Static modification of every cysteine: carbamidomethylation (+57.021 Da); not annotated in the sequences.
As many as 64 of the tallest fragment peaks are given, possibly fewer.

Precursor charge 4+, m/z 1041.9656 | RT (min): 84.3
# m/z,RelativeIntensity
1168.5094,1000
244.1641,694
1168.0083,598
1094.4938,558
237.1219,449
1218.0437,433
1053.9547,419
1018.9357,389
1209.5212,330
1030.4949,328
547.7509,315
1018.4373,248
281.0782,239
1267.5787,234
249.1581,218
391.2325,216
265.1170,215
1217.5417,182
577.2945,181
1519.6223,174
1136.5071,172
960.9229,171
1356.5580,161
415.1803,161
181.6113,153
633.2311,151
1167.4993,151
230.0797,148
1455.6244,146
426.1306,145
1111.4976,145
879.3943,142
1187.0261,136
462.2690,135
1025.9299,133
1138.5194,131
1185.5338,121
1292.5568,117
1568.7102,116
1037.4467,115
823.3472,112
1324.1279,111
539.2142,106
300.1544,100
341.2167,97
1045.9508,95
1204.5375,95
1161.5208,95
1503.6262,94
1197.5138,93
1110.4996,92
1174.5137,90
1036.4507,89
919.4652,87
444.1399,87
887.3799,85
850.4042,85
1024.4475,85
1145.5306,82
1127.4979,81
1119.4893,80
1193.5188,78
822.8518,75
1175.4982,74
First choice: TYLNGDHVTHPDFM(ox)LYDALDVVLYM(diox)DPMCLDAFPK (75%) / TYLNGDHVTHPDFM(ox)LYDALDVVLYMDPM(diox)CLDAFPK (10%)
Neutral mass: 4163.833 Da
Marked peaks under the best match: a2+ at 237.1219; y2+ at 244.1641; b2+ at 265.1170; int(DAL) at 300.1544; y3+ at 391.2325; int(DALD) at 415.1803; y4+ at 462.2690; int(M(ox)LYD) at 539.2142; y5+ at 577.2945; b14++ at 822.8518; b14++ isotope at 823.3472; y7+ at 850.4042; b15++ at 879.3943; b16++ at 960.9229; b17++ at 1018.4373; b17++ isotope at 1018.9357; precursor-H2O++++ at 1037.4467; b18++ at 1053.9547; b19++ at 1110.4996; b10+ at 1138.5194; b20++ at 1168.0083; b20++ isotope at 1168.5094; y10-H2O+ at 1175.4982; y10+ at 1193.5188; y20++ at 1204.5375; b21++ at 1217.5417; b21++ isotope at 1218.0437; y11+ at 1356.5580; y12+ at 1519.6223

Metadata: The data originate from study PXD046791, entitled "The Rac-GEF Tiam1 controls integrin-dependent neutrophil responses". The specimen is from Mus musculus. Recorded for this sample: material: neutrophils; treatment: fMLP; bait GST-Rac1-G15A; extract: GST-Rac1-G15A pull-down, high-pH reversed-phase fractions. Proteins were cut into peptides with trypsin. Peptides were fragmented with HCD and the spectra were recorded on Orbitrap Fusion Lumos.